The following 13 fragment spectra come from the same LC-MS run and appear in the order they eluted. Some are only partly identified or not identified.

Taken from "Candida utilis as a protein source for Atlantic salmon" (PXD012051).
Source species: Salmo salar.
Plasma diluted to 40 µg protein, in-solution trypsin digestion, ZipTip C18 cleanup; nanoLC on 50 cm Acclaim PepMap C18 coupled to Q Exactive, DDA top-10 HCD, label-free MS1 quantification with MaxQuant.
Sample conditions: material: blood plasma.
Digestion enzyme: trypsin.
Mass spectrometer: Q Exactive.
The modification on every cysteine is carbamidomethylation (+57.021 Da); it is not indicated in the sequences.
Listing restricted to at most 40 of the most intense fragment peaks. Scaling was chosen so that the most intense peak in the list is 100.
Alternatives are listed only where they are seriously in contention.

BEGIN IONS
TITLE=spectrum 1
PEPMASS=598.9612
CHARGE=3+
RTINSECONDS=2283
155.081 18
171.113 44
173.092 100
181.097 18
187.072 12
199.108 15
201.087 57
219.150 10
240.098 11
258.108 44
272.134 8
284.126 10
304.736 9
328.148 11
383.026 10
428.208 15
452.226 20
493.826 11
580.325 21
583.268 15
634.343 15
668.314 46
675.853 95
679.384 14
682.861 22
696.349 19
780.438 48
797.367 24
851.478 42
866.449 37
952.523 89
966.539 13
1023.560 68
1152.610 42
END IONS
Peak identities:
- PT-CO internal, 171.113
- a2, 173.092
- PT-H2O internal, 181.097
- EG internal, 187.072
- PT internal, 199.108
- b2, 201.087
- b3-H2O, 240.098
- b3, 258.108
- y2-NH3, 272.134
- ADP internal, 284.126
- y3, 452.226
- y4, 580.325
- y12^2, 675.853
- y5, 679.384
- y6, 780.438
- y7, 851.478
- y8, 952.523
- y9, 1023.560
- y10, 1152.610
Sequence: AEGADPTEATATVKYNR via the M+1 peak (0.99)
PTMs: none; Observed mass: 1793.862 Da (M+1 peak); Stretches of unproven order: A1-E2, A4-D5, P6-T7, Y15-R17

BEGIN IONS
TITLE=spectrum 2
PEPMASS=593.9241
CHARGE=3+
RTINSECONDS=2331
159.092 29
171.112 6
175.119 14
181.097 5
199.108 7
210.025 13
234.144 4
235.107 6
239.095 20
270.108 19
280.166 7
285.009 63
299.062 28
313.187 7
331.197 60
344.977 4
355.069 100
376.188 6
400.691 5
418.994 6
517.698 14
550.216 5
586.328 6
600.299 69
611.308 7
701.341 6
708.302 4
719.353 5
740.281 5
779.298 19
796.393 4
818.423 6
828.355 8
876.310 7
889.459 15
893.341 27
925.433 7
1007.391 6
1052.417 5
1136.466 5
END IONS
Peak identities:
- immonium W, 159.092
- y2, 234.144
- PGD internal, 270.108
- y3-H2O, 313.187
- y3, 331.197
- b4, 550.216
- y6, 600.299
- y7, 701.341
- b6, 779.298
- b7-NH3, 876.310
- b7, 893.341
Sequence: YDRDNDNWTPGDPSK (0.99)
PTMs: none; Observed mass: 1778.750 Da; Stretches of unproven order: Y1-D4, N5-D6, P10-D12, S14-K15

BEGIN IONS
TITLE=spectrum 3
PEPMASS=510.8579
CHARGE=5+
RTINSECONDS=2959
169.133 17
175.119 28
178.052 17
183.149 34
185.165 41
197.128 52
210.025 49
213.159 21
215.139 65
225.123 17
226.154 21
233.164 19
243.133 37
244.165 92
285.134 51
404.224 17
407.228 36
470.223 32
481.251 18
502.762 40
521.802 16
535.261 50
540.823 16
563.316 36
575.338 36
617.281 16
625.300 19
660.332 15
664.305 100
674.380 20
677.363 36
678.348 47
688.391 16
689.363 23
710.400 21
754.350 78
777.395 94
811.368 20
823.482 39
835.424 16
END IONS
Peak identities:
- a2, 185.165
- b2, 213.159
- y2-H2O, 226.154
- y2, 244.165
- y7, 689.363
- y14^2, 811.368
Sequence: VLFPIDDKN(deam)DKHYHHSFGGPPK via the M+1 peak (0.55) or none of these (0.45)
Observed mass: 2549.253 Da (M+1 peak)

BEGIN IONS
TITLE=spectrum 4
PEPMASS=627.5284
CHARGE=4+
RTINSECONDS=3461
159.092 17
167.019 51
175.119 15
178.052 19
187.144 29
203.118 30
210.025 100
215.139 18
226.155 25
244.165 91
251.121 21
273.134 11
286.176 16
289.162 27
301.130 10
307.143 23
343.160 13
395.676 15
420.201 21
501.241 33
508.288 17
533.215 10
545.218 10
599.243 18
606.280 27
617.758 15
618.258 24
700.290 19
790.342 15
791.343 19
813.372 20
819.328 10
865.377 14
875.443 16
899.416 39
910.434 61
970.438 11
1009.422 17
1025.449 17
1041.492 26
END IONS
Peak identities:
- y2-H2O, 226.155
- y2, 244.165
- a2, 251.121
- b4, 545.218
- b12^2, 819.328
- y14^2, 899.416
Sequence: FMEHYYCFHGHQFSKFDPK via the M+2 peak (0.60) or none of these (0.40)
Observed mass: 2506.084 Da (M+2 peak)

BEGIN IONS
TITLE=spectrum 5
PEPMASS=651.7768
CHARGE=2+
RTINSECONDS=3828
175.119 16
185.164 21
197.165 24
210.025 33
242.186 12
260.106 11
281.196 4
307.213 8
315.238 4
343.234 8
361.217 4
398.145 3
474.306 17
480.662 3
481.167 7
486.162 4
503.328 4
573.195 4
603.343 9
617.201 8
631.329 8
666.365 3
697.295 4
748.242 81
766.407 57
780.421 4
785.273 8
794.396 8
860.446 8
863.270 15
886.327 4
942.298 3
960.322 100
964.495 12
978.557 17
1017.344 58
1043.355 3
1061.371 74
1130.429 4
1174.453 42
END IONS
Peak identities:
- b2, 242.186
- CV internal, 260.106
- a3, 315.238
- b3, 343.234
- y4, 486.162
- y5, 617.201
- y6, 748.242
- y7, 863.270
- y8, 960.322
- y9-H2O, 1043.355
- y9, 1061.371
- y10, 1174.453
Sequence: KITPDMMGCVE with a sodium ion in place of a proton (+21.982 Da); the site is not settled (0.90)
Observed mass: 1301.539 Da

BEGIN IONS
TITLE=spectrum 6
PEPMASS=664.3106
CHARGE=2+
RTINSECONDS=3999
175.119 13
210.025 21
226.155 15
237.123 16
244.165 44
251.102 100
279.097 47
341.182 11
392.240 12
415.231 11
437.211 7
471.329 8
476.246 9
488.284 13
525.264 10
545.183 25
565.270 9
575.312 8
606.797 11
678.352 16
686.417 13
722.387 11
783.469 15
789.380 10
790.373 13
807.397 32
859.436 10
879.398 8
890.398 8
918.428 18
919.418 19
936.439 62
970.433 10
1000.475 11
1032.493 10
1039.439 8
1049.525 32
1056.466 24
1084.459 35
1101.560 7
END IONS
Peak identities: no ion series assigned
Sequence: not identified
Observed mass: 1326.607 Da

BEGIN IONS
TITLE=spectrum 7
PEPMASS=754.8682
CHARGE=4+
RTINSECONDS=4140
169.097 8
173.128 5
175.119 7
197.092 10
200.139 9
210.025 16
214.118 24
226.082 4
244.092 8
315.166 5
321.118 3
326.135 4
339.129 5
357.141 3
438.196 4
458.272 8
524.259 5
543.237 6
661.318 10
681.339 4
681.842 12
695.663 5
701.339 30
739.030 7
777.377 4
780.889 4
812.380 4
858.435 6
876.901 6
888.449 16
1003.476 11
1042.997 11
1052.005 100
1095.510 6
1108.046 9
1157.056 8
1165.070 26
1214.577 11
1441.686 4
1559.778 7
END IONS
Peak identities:
- y1, 175.119
- b2-NH3, 197.092
- b2, 214.118
- NE-H2O internal, 226.082
- NE internal, 244.092
- a3, 315.166
- b3-NH3, 326.135
- y3, 524.259
- PCER internal, 543.237
- y4, 661.318
- y16^3, 701.339
- y17^3, 739.030
- b14^2, 777.377
- y13^2, 858.435
- y6, 888.449
- y7, 1003.476
- y16-NH3^2, 1042.997
- y17^2, 1108.046
- y18^2, 1165.070
- y12, 1559.778
Sequence: VNEGSTVNLPCERPPFSKDQVHWYR via the M+1 peak (0.98)
PTMs: only the fixed ones; Observed mass: 3015.444 Da (M+1 peak); Stretches of unproven order: V1-N2, E3-V7, P10-E12, P15-K18, Q20-V21, W23-Y24

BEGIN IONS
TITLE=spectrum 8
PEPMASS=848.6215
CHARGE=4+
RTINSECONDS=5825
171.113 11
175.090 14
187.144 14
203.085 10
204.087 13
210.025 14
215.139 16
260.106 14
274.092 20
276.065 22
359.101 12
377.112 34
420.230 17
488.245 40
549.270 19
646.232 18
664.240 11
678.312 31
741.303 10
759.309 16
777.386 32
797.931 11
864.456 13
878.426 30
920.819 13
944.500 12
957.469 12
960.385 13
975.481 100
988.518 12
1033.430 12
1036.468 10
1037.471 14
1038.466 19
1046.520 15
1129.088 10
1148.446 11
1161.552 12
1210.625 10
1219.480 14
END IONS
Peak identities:
- TI-CO internal, 187.144
- TI internal, 215.139
- b2, 276.065
- b3-H2O, 359.101
- b3, 377.112
- y3, 420.230
- y8^2, 488.245
- y4, 549.270
- b5-H2O, 646.232
- b5, 664.240
- y5, 678.312
- b6-H2O, 759.309
- y6, 777.386
- y7, 878.426
- y8-H2O, 957.469
- b8-H2O, 960.385
- y8, 975.481
- y9, 1046.520
- y10, 1161.552
Sequence: CDTWTINSFADGESKIDCQDAPTVEECIK via the M+2 peak (0.85) or none of these (0.15)
PTMs: only the fixed ones; Observed mass: 3390.457 Da (M+2 peak); Stretches of unproven order: C1-D2, W4-T5, I6-Q19, C27-K29

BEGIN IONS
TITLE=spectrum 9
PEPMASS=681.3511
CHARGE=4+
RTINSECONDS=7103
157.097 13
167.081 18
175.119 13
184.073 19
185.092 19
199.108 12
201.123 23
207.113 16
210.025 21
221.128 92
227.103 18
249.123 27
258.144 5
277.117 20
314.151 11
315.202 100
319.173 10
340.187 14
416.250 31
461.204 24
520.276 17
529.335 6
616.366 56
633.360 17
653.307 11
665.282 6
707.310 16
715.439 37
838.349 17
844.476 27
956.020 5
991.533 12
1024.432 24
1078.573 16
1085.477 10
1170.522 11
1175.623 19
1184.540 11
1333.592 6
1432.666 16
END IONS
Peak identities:
- PS-CO internal, 157.097
- PS-H2O internal, 167.081
- PS internal, 185.092
- TP internal, 199.108
- y2-NH3, 201.123
- a2, 221.128
- b2, 249.123
- KE internal, 258.144
- FE internal, 277.117
- y3, 315.202
- y4, 416.250
- PSFE internal, 461.204
- VKEY internal, 520.276
- y5, 529.335
- y6, 616.366
- y7, 715.439
- y8, 844.476
- y9, 991.533
- y10, 1078.573
- b10, 1170.522
- y11, 1175.623
- b11, 1333.592
- b12, 1432.666
Sequence: TFSSDFEVKEYVLPSFEVSLTPAK via the M+2 peak (0.99)
PTMs: none; Observed mass: 2721.375 Da (M+2 peak); Stretches of unproven order: T1-F2, S3-E10, P22-K24

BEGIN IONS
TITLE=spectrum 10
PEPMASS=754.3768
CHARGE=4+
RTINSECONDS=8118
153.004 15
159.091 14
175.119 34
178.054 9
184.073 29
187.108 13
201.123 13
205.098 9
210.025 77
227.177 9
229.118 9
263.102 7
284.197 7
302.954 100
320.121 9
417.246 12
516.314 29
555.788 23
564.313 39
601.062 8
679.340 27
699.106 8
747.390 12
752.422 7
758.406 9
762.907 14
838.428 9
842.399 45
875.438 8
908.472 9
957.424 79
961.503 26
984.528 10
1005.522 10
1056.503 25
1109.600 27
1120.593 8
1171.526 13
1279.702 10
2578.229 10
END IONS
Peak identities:
- y1, 175.119
- LGI internal, 284.197
- y3, 417.246
- y4, 564.313
- y5, 679.340
- b13^2, 762.907
- y6, 842.399
- y7, 957.424
- y8, 1056.503
- b9, 1120.593
- y9, 1171.526
- b22-H2O, 2578.229
Sequence: KVMREEFSLFSLGIGFDVDYDFLER via the M+2 peak (0.90)
PTMs: none; Observed mass: 3013.478 Da (M+2 peak); Stretches of unproven order: K1-L9, F10-G13, I14-F16, L23-E24

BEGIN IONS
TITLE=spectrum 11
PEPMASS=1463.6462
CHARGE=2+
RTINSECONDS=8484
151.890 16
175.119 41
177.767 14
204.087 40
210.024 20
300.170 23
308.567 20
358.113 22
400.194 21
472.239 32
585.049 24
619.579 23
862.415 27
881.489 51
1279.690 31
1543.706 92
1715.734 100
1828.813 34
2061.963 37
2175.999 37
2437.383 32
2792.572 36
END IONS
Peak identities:
- y1, 175.119
- b4, 472.239
- y7, 881.489
- y15, 1715.734
- y16, 1828.813
Sequence: DVKEFMDTMLGDCSGNEDMTFLTLR via the M+1 peak (0.90)
PTMs: only the fixed ones; Observed mass: 2925.278 Da (M+1 peak); Stretches of unproven order: D1-E4, F5-M9, G11-D18, M19-L24

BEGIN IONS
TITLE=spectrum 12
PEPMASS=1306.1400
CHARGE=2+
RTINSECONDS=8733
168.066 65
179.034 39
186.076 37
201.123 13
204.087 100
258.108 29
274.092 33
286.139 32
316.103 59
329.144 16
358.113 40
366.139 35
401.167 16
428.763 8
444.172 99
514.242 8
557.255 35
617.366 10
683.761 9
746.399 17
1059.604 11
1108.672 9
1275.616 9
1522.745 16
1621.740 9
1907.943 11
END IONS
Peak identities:
- b2, 258.108
- VAD internal, 286.139
- b3, 329.144
- b4, 444.172
- b5, 557.255
- y5, 617.366
- y6, 746.399
- y9, 1059.604
- y13, 1522.745
- y17, 1907.943
Sequence: (carb)-DVADLFQSAVCSSETLVEKNDLK (0.30) or none of these (0.70)
Observed mass: 2610.265 Da

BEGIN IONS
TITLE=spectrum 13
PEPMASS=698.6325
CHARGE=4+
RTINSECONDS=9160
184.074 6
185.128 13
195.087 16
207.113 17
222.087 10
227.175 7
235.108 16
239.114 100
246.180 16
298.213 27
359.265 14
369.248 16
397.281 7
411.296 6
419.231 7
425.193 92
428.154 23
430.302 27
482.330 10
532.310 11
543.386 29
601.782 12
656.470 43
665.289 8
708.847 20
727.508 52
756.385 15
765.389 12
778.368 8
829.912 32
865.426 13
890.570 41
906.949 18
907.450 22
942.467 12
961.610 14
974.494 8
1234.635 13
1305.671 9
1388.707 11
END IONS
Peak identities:
- AL internal, 185.128
- AY-CO internal, 207.113
- LL internal, 227.175
- AY internal, 235.108
- b2, 239.114
- y2, 246.180
- ALL internal, 298.213
- y3, 359.265
- ALLA internal, 369.248
- LALV internal, 397.281
- LLAL internal, 411.296
- AYAL internal, 419.231
- b3, 425.193
- y4, 430.302
- y5, 543.386
- b10^2, 601.782
- y6, 656.470
- PVSEN(deam)H internal, 665.289
- b12^2, 708.847
- y7, 727.508
- b13-H2O^2, 756.385
- b13^2, 765.389
- b14^2, 829.912
- b15^2, 865.426
- y8, 890.570
- b16-H2O^2, 906.949
- b16-H2O^2 isotope, 907.450
- b17-H2O^2, 942.467
- y9, 961.610
Sequence: THWPVSEN(deam)HLLTLEATAYALLALVK (0.85) or none of these (0.15)
PTMs: deamidation on N8; Observed mass: 2790.501 Da; Stretches of unproven order: T1-H2, P4-L10, L11-T12, V24-K25